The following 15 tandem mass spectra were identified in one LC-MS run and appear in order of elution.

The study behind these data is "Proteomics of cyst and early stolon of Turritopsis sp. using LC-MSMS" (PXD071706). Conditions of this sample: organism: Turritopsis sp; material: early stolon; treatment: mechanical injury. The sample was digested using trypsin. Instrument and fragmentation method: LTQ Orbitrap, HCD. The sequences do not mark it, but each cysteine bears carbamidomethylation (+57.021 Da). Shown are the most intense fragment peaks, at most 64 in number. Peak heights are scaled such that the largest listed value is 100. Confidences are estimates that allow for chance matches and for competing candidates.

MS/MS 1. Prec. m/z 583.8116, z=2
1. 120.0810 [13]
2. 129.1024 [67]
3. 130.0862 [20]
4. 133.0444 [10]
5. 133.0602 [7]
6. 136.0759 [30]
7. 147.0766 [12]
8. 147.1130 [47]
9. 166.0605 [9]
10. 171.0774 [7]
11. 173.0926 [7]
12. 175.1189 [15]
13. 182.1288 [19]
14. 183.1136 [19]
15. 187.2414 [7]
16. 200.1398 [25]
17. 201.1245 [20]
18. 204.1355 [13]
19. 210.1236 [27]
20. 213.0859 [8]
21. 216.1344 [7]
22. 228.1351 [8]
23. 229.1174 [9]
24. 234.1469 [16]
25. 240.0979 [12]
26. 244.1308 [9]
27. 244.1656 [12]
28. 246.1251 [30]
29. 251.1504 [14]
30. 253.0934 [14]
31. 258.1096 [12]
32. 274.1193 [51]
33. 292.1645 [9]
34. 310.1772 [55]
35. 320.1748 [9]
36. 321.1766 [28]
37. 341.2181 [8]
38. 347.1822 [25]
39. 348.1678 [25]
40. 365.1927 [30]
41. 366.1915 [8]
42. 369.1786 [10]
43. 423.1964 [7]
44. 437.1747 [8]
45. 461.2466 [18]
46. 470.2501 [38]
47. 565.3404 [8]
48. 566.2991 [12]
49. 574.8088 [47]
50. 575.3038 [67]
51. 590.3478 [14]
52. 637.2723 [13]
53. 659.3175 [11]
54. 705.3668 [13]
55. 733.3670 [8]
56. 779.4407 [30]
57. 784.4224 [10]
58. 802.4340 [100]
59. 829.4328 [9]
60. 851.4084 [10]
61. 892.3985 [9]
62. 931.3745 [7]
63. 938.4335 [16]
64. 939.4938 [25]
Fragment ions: {"147.1130": "y1", "234.1469": "y2", "321.1766": "y3", "590.3478": "y6", "802.4340": "y8", "939.4938": "y9", "470.2501": "y9++", "228.1351": "b2", "365.1927": "b3", "733.3670": "b7", "129.1024": "y1-H2O", "130.0862": "y1-NH3", "216.1344": "y2-H2O", "784.4224": "y8-H2O", "461.2466": "y9-H2O++", "210.1236": "b2-H2O", "347.1822": "b3-H2O", "348.1678": "b3-NH3", "659.3175": "b6-NH3", "829.4328": "b8-NH3", "200.1398": "a2", "705.3668": "a7", "574.8088": "precursor-H2O++", "575.3038": "precursor-NH3++", "183.1136": "IS-H2O internal", "201.1245": "IS internal", "213.0859": "PD internal", "369.1786": "PDVG internal"}
Candidate peptides:
  QVHPDVGISSK: 99%
Calculated monoisotopic mass: 1165.6091 Da | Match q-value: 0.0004

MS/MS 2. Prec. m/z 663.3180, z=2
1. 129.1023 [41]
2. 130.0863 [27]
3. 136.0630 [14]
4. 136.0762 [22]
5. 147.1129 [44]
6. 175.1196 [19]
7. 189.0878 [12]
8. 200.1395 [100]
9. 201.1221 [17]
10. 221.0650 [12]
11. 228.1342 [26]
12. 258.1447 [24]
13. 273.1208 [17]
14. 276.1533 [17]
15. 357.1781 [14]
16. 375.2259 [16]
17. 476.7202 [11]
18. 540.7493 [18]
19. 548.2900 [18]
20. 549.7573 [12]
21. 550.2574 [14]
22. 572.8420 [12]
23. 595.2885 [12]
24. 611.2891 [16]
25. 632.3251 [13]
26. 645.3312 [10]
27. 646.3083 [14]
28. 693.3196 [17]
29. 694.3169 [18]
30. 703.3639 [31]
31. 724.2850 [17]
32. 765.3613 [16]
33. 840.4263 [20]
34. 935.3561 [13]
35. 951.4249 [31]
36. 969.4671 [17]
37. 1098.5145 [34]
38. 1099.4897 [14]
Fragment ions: {"147.1129": "y1", "276.1533": "y2", "375.2259": "y3", "632.3251": "y6", "703.3639": "y7", "840.4263": "y8", "969.4671": "y9", "1098.5145": "y10", "549.7573": "y10++", "228.1342": "b2", "357.1781": "b3", "694.3169": "b6", "765.3613": "b7", "951.4249": "b9", "129.1023": "y1-H2O", "130.0863": "y1-NH3", "258.1447": "y2-H2O", "476.7202": "y9-NH3++", "540.7493": "y10-H2O++", "200.1395": "a2", "550.2574": "y10++ 13C"}
Candidate peptides:
  NIEEHAAADVEK: 99%
Calculated monoisotopic mass: 1324.6259 Da | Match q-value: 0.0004

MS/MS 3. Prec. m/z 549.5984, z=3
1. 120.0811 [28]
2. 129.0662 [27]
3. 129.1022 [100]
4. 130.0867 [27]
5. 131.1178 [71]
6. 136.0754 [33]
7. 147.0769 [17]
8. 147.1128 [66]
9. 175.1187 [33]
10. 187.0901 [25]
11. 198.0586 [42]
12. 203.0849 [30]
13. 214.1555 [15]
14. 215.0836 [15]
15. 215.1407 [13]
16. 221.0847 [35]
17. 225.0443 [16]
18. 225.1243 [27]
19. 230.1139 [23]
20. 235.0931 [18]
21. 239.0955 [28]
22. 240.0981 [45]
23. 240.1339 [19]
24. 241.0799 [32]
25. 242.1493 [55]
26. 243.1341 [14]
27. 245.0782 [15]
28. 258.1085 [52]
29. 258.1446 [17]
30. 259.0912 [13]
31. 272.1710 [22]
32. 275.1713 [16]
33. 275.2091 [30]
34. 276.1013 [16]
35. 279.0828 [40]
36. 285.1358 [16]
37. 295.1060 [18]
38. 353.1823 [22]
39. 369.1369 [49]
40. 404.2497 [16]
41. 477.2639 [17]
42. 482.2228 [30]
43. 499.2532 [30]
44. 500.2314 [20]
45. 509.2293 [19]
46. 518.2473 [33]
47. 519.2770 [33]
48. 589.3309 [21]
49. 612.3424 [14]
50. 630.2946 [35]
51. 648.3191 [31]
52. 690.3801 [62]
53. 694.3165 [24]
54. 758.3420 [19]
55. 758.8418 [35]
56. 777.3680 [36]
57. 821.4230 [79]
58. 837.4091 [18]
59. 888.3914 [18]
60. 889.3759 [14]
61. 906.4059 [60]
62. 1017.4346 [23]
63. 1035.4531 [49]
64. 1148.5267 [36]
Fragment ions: {"147.1128": "y1", "275.2091": "y2", "404.2497": "y3", "519.2770": "y4", "648.3191": "y5", "777.3680": "y6", "906.4059": "y7", "1035.4531": "y8", "1148.5267": "y9", "242.1493": "b2", "499.2532": "b4", "612.3424": "b5", "129.1022": "y1-H2O", "130.0867": "y1-NH3", "888.3914": "y7-H2O", "889.3759": "y7-NH3", "1017.4346": "y8-H2O", "509.2293": "y8-H2O++", "630.2946": "y10-NH3++", "694.3165": "y11-H2O++", "758.3420": "y12-H2O++", "758.8418": "y12-NH3++", "225.1243": "b2-NH3", "353.1823": "b3-H2O", "482.2228": "b4-NH3", "214.1555": "a2", "500.2314": "EQLE internal"}
Candidate peptides:
  LQEQLEEEEDEKK: 99%
Calculated monoisotopic mass: 1645.7683 Da | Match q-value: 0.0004

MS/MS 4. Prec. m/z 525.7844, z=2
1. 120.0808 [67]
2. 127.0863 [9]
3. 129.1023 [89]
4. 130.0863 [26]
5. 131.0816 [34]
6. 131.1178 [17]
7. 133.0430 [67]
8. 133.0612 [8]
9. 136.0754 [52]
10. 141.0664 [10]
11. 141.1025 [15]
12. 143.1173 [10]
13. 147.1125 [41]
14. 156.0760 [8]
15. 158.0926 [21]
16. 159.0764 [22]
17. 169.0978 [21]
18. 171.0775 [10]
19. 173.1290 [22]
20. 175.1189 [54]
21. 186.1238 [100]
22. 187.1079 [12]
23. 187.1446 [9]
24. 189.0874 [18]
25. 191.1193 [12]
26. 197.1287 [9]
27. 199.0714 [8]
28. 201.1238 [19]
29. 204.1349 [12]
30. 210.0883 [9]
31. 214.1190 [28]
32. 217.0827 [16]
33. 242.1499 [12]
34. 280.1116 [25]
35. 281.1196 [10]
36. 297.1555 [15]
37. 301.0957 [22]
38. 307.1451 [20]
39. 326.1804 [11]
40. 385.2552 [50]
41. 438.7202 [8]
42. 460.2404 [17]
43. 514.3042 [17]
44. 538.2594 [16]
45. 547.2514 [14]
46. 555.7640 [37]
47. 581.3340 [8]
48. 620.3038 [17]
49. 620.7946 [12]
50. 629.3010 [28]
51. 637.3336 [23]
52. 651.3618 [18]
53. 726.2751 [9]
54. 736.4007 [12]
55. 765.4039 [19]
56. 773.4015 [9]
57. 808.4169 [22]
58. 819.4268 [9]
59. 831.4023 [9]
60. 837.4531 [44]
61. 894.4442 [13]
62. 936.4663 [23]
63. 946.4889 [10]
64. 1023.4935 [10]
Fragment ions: {"147.1125": "y1", "204.1349": "y2", "538.2594": "y5", "637.3336": "y6", "736.4007": "y7", "837.4531": "y8", "214.1190": "b2", "129.1023": "y1-H2O", "130.0863": "y1-NH3", "187.1079": "y2-NH3", "620.3038": "y6-NH3", "819.4268": "y8-H2O", "297.1555": "b3-H2O", "186.1238": "a2", "136.0754": "Imm-Y"}
Candidate peptides:
  NVTVVNGYGK: 99%
Calculated monoisotopic mass: 1049.5506 Da | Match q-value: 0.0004

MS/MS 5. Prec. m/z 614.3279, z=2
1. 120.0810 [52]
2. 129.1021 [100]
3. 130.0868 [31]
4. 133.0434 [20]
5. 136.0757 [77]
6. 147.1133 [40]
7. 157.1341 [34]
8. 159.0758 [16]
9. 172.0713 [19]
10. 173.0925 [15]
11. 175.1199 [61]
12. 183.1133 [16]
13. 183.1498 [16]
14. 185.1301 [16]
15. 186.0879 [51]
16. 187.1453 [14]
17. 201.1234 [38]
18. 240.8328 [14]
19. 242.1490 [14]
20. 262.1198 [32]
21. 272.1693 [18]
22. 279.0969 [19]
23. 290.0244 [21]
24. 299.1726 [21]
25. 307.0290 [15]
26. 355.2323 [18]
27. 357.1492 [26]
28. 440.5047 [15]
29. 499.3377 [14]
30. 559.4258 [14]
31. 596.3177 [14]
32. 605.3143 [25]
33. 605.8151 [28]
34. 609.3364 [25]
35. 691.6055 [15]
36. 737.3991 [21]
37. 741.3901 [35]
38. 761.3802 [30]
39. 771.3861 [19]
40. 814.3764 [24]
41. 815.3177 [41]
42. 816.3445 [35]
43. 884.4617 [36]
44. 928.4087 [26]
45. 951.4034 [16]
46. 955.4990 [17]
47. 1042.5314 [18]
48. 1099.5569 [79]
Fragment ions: {"175.1199": "y1", "609.3364": "y5", "737.3991": "y6", "884.4617": "y7", "955.4990": "y8", "1042.5314": "y9", "1099.5569": "y10", "605.3143": "precursor-H2O++", "605.8151": "precursor-NH3++", "120.0810": "Imm-F"}
Candidate peptides:
  KGSAFQTVSFR: 99%
Calculated monoisotopic mass: 1226.6408 Da | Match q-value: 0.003

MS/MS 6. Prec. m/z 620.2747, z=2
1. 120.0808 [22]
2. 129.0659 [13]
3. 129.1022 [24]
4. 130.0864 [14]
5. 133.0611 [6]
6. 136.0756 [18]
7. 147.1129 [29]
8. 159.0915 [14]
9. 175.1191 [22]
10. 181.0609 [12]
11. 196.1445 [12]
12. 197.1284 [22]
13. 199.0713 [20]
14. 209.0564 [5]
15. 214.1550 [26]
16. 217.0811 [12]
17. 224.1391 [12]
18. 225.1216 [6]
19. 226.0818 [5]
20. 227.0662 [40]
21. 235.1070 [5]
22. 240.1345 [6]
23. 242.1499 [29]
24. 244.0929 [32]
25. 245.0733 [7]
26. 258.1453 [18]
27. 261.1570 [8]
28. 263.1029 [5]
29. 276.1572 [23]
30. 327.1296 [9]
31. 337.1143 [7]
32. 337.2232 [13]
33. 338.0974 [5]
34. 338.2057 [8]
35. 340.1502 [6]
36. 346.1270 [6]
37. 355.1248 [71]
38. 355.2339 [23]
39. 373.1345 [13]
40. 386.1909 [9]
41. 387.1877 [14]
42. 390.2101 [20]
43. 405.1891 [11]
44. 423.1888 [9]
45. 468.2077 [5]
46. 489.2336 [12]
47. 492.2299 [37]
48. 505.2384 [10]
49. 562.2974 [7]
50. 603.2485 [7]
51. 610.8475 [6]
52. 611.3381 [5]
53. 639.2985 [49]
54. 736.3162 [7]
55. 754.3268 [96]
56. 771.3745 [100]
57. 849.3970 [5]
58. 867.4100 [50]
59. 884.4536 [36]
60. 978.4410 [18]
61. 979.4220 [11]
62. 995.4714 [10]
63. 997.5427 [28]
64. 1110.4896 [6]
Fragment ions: {"147.1129": "y1", "276.1572": "y2", "492.2299": "y4", "639.2985": "y5", "754.3268": "y6", "867.4100": "y7", "995.4714": "y8", "1110.4896": "y9", "245.0733": "b2", "373.1345": "b3", "129.1022": "y1-H2O", "130.0864": "y1-NH3", "258.1453": "y2-H2O", "387.1877": "y3-H2O", "736.3162": "y6-H2O", "849.3970": "y7-H2O", "978.4410": "y8-NH3", "489.2336": "y8-H2O++", "227.0662": "b2-H2O", "355.1248": "b3-H2O", "468.2077": "b4-H2O", "217.0811": "a2", "214.1550": "QL-CO internal", "235.1070": "FS internal", "242.1499": "QL internal", "244.0929": "DQ internal", "263.1029": "DF internal", "346.1270": "SEE internal", "120.0808": "Imm-F"}
Candidate peptides:
  EDQLDFSEEK: 99%
Calculated monoisotopic mass: 1238.5303 Da | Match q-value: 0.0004

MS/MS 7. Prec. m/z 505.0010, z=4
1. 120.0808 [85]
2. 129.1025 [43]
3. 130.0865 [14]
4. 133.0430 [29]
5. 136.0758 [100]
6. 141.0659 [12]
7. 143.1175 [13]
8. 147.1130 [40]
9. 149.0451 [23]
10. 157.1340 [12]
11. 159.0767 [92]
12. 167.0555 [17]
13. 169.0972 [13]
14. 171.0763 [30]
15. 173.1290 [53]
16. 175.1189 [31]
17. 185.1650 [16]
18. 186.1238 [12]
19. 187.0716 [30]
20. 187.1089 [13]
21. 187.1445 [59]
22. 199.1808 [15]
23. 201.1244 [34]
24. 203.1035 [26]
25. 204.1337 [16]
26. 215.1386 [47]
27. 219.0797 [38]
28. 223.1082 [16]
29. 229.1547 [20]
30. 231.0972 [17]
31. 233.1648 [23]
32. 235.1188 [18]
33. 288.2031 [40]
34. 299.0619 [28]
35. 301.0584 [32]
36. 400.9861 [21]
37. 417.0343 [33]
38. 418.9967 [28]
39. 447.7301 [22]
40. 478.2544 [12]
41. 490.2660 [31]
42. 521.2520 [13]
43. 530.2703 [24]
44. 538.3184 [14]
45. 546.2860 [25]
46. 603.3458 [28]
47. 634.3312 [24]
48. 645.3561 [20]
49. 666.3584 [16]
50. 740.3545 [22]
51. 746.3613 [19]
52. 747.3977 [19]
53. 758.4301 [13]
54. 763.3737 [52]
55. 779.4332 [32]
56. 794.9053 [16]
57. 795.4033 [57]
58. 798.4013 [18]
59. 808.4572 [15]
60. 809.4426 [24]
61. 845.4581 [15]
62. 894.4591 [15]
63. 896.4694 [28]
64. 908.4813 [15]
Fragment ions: {"147.1130": "y1", "204.1337": "y2", "478.2544": "y4", "740.3545": "y6", "746.3613": "y13++", "794.9053": "y14++", "530.2703": "y14+++", "187.0716": "b2", "129.1025": "y1-H2O", "130.0865": "y1-NH3", "186.1238": "y2-H2O", "187.1089": "y2-NH3", "159.0767": "a2", "120.0808": "Imm-F"}
Candidate peptides:
  DALEPHISAETLDFHHGK: 90%
Calculated monoisotopic mass: 2015.9701 Da | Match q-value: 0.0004

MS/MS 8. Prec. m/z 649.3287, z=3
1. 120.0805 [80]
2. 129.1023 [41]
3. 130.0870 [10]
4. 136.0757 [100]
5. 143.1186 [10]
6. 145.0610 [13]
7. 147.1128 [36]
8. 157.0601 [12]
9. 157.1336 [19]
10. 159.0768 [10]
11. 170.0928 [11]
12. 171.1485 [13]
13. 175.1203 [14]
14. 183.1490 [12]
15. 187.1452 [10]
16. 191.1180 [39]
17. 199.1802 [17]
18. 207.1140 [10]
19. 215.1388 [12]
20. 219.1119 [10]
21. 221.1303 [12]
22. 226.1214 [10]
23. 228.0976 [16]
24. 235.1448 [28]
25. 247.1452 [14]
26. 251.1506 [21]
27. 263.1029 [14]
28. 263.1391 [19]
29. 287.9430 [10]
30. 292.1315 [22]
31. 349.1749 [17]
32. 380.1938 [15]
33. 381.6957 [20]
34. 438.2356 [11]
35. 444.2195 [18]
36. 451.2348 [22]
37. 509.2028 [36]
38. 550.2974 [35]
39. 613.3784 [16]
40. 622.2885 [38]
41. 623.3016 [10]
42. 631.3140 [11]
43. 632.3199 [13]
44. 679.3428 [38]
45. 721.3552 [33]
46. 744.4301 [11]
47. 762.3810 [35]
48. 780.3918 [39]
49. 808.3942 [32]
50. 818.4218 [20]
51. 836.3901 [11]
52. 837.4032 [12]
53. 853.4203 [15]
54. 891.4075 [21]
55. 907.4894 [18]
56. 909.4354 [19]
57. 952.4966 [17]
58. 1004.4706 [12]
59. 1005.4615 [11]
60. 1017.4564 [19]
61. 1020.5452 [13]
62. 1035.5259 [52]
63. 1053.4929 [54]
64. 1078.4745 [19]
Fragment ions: {"147.1128": "y1", "349.1749": "y3", "509.2028": "y4", "622.2885": "y5", "721.3552": "y6", "808.3942": "y7", "909.4354": "y8", "1053.4929": "y10", "251.1506": "b2", "380.1938": "b3", "451.2348": "b4", "226.1214": "b4++", "550.2974": "b5", "679.3428": "b6", "780.3918": "b7", "129.1023": "y1-H2O", "130.0870": "y1-NH3", "762.3810": "b7-H2O", "381.6957": "b7-H2O++", "438.2356": "b8-H2O++"}
Candidate peptides:
  HLEAVETLGSTSVICSDK: 99%
Calculated monoisotopic mass: 1944.9463 Da | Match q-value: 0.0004

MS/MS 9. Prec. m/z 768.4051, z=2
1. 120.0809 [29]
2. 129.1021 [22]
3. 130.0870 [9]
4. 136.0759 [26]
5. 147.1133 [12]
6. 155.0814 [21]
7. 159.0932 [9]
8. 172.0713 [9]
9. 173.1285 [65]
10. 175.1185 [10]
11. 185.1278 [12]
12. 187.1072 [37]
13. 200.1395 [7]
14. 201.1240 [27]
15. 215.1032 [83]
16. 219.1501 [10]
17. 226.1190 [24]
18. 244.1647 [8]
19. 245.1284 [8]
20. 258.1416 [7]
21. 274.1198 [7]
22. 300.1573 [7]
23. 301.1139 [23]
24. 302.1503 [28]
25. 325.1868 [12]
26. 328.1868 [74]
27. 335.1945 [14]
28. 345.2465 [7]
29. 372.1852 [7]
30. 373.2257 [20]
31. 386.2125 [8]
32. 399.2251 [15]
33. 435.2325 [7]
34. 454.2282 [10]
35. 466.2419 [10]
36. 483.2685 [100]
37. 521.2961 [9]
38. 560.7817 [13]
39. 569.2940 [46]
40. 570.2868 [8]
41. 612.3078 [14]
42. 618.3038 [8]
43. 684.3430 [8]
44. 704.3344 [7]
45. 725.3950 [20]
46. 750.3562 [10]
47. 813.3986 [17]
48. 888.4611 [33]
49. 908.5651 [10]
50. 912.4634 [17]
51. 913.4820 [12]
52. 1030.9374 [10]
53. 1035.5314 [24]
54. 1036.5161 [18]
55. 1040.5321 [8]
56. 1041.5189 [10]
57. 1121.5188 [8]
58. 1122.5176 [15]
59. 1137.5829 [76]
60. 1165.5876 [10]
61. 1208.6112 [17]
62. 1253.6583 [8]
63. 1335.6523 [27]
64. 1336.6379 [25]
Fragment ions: {"147.1133": "y1", "335.1945": "y3", "521.2961": "y5", "813.3986": "y7", "912.4634": "y8", "1040.5321": "y9", "1137.5829": "y10", "569.2940": "y10++", "1208.6112": "y11", "215.1032": "b2", "328.1868": "b3", "399.2251": "b4", "129.1021": "y1-H2O", "130.0870": "y1-NH3", "560.7817": "y10-NH3++", "187.1072": "a2", "325.1868": "PQV internal", "454.2282": "PQVE internal", "136.0759": "Imm-Y"}
Candidate peptides:
  DVLAPQVEYSVTSK: 99%
Calculated monoisotopic mass: 1534.7879 Da | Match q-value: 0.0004

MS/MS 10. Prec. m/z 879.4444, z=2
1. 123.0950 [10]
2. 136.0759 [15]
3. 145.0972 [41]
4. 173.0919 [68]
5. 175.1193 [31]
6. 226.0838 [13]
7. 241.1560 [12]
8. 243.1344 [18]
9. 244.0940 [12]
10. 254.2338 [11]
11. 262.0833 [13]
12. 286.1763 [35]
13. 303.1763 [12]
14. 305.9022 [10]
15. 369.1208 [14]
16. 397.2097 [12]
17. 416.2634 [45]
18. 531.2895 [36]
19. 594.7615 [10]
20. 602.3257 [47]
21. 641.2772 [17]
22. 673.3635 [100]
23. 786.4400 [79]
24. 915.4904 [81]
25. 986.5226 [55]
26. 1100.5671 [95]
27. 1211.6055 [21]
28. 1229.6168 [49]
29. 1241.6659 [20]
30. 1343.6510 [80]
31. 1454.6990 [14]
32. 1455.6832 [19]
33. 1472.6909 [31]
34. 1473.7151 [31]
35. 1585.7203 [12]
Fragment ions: {"175.1193": "y1", "303.1763": "y2", "416.2634": "y3", "531.2895": "y4", "602.3257": "y5", "673.3635": "y6", "786.4400": "y7", "915.4904": "y8", "986.5226": "y9", "1100.5671": "y10", "1229.6168": "y11", "1343.6510": "y12", "1472.6909": "y13", "173.0919": "b2", "286.1763": "b3", "1455.6832": "b14", "1211.6055": "y11-H2O", "1454.6990": "y13-H2O", "397.2097": "b4-H2O", "641.2772": "b6-NH3", "145.0972": "a2", "226.0838": "EN-H2O internal", "243.1344": "LE internal", "244.0940": "EN internal"}
Candidate peptides:
  TALENENAEIAADLQR: 99%
Calculated monoisotopic mass: 1756.8592 Da | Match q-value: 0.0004

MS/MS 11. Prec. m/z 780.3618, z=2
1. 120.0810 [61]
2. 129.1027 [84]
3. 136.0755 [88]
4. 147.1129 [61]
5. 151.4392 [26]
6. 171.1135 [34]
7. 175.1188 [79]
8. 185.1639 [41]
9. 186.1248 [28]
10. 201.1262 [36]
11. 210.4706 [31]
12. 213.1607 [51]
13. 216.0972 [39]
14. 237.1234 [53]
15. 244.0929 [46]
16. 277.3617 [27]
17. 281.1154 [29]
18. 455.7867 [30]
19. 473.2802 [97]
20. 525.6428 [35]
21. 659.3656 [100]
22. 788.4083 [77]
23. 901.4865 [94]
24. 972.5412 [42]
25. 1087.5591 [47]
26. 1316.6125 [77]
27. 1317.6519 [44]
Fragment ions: {"175.1188": "y1", "473.2802": "y4", "659.3656": "y5", "788.4083": "y6", "901.4865": "y7", "972.5412": "y8", "1087.5591": "y9", "1316.6125": "y11", "244.0929": "b2", "216.0972": "a2", "171.1135": "GI internal"}
Candidate peptides:
  NENDDALEWGIQR: 99%
Calculated monoisotopic mass: 1558.7012 Da | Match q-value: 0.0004

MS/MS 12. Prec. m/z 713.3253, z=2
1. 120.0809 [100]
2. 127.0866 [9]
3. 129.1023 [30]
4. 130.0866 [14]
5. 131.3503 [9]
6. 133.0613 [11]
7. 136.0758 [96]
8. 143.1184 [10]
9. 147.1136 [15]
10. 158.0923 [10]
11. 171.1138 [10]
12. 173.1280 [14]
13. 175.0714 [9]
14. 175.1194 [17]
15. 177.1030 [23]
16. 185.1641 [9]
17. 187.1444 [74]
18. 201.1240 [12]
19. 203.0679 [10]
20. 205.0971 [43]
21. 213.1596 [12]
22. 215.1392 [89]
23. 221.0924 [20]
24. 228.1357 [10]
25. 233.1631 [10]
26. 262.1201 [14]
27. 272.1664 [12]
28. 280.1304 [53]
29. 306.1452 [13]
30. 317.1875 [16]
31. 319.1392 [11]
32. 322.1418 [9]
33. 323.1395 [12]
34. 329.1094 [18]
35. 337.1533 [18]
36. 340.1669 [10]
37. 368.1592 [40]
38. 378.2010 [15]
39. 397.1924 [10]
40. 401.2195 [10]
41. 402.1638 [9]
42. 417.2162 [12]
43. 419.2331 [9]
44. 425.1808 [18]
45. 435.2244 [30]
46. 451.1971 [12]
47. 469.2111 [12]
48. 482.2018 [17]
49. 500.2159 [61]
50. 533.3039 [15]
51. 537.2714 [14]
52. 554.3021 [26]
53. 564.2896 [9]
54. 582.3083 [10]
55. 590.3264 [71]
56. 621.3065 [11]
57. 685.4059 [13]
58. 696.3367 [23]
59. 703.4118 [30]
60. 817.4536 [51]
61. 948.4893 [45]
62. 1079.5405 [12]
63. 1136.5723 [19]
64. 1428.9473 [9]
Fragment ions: {"175.1194": "y1", "533.3039": "y5", "590.3264": "y6", "703.4118": "y7", "817.4536": "y8", "948.4893": "y9", "1079.5405": "y10", "1136.5723": "y11", "203.0679": "b2", "158.0923": "y1-NH3", "685.4059": "y7-H2O", "329.1094": "b4-H2O", "175.0714": "a2", "228.1357": "LGG internal"}
Candidate peptides:
  DSSGMMNLGGSLTR: 99%
Calculated monoisotopic mass: 1424.6388 Da | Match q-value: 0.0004

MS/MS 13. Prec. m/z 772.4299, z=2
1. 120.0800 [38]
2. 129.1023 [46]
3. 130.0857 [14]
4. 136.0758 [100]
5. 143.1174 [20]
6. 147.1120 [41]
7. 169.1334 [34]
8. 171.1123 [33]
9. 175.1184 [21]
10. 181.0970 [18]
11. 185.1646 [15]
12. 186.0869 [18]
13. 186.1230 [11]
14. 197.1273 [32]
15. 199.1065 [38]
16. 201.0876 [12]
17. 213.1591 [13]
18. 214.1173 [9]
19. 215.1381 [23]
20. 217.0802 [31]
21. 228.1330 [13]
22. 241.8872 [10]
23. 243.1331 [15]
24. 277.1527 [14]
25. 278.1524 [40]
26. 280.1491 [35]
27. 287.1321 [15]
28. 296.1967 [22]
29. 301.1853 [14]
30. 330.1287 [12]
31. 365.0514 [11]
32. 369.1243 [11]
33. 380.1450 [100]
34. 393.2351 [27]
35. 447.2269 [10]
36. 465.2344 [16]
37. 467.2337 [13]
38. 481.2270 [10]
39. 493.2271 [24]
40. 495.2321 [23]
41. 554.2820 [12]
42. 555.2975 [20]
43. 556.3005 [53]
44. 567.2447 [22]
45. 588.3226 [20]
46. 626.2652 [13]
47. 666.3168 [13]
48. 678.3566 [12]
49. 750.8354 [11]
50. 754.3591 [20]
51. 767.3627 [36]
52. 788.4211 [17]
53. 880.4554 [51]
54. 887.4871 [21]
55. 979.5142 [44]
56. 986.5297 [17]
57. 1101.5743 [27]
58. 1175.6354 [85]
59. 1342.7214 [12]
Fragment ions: {"175.1184": "y1", "567.2447": "y4", "666.3168": "y5", "767.3627": "y6", "880.4554": "y7", "979.5142": "y8", "1175.6354": "y10", "588.3226": "y10++", "171.1123": "b2", "678.3566": "y12-H2O++", "143.1174": "a2", "296.1967": "PVV internal", "136.0758": "Imm-Y"}
Candidate peptides:
  GLPTPVVITVYNDR: 99%
Calculated monoisotopic mass: 1542.8406 Da | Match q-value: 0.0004

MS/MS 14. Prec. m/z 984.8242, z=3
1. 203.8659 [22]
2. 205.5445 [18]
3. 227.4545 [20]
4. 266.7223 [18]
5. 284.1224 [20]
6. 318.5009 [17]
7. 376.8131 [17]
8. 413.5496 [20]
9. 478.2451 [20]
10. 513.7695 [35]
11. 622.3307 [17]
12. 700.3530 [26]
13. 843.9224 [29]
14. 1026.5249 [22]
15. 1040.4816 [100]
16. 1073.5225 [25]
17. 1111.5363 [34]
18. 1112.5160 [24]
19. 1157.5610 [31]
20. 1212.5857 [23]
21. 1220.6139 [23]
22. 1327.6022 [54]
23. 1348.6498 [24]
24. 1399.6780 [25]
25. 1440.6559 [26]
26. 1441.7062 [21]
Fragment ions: {"478.2451": "y4", "1040.4816": "y9", "1111.5363": "y10", "1212.5857": "y11", "1327.6022": "y12", "1440.6559": "y13", "1348.6498": "y25++", "1026.5249": "b10", "513.7695": "b10++", "1157.5610": "b11", "1399.6780": "b13", "700.3530": "b13++"}
Candidate peptides:
  KQVEVDGAQAMLEILDTAGTEQFTAMR: 90%
Calculated monoisotopic mass: 2951.4369 Da | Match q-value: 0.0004

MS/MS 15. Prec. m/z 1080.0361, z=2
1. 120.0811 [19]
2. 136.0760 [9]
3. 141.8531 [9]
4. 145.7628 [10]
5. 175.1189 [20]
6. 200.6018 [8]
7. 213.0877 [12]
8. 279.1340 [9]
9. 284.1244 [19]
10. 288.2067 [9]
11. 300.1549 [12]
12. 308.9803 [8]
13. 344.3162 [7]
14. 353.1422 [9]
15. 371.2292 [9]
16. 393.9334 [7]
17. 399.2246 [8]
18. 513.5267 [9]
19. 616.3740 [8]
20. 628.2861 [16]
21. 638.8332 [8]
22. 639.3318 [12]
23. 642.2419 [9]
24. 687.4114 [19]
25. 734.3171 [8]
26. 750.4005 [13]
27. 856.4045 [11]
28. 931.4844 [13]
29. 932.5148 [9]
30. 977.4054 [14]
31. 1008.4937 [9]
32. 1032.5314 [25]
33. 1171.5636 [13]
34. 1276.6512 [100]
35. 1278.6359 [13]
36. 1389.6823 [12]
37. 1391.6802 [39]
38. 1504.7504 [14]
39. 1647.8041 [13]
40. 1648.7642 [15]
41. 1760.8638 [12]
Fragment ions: {"175.1189": "y1", "288.2067": "y2", "750.4005": "y6", "1008.4937": "y8", "1171.5636": "y9", "1389.6823": "y11", "1760.8638": "y14", "300.1549": "b3", "399.2246": "b4", "371.2292": "a4", "120.0811": "Imm-F", "136.0760": "Imm-Y"}
Candidate peptides:
  IADVLEEAFYEEGEYIIR: 90%
Calculated monoisotopic mass: 2158.0470 Da | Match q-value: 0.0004
Looks chimeric with: GINESDMVMMPDASSAVLDPFTEDATLNIR/3 at m/z 1080.50, with y5 616.3740, y6 687.4114, y8 931.4844, b9 977.4054, y9 1032.5314, y11 1276.6512, y12 1391.6802